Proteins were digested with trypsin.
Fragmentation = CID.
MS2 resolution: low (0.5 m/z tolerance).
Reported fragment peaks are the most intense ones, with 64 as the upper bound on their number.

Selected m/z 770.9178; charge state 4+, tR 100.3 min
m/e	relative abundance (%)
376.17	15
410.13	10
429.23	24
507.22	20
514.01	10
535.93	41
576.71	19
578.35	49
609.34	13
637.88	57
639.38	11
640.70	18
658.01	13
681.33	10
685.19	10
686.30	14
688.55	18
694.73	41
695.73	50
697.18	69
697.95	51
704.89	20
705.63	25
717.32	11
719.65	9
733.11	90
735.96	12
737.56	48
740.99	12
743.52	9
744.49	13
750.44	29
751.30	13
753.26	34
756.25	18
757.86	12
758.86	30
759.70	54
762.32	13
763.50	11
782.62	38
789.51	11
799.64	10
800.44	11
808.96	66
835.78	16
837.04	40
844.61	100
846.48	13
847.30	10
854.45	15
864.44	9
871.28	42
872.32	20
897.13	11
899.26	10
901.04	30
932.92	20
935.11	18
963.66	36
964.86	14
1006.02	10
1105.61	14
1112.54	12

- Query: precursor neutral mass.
  Taking the proton mass 1.00728 off the m/z and then multiplying by 4 gives 3079.642 Da.

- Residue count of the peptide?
  25 residues.

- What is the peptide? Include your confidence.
  1) (tmt)-AALEAWPALQIAVENGFGGVHSQEK(tmt) [99%]

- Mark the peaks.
  844.61 (y14(2+)); 733.11 (b12(2+)); 808.96 (y13(2+)); 637.88 (y10(2+) or y16-H2O(3+)); 759.70 (y12(2+)); 737.56 (y19(3+)); 535.93 (y8(2+)); 782.62 (b13(2+)); 901.04 (y15(2+)); 376.17 (y1); 1105.61 (y19(2+)); 1112.54 (b20(2+)); 1006.02 (b17(2+))

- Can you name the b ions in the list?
  b12, b13, b17 and b20.